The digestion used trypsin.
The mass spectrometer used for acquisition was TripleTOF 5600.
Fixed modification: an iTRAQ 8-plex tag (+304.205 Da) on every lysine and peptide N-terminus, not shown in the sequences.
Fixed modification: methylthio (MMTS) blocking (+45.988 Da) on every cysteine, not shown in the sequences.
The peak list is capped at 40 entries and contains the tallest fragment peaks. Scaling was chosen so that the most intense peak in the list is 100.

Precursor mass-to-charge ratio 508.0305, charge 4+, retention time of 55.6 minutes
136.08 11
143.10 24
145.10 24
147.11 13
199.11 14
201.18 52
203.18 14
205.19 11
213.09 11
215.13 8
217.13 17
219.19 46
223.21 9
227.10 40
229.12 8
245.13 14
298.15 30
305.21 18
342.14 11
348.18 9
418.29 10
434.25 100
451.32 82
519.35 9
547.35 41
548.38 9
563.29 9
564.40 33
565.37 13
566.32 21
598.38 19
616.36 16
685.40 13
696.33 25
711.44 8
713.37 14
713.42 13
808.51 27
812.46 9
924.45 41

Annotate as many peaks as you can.
199.11 -> internal PE-CO; 213.09 -> internal DP; 217.13 -> internal PF-CO; 227.10 -> internal PE; 245.13 -> internal PF; 434.25 -> b1; 451.32 -> y1; 519.35 -> a2; 547.35 -> b2; 564.40 -> y2; 696.33 -> b3; 808.51 -> y4; 924.45 -> b5

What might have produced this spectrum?
EICLDPEAPFLK (prob. 99%)

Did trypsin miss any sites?
There are none.

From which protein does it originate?
C-X-C motif chemokine 5 (CXCL5, P42830), residues 89 to 100.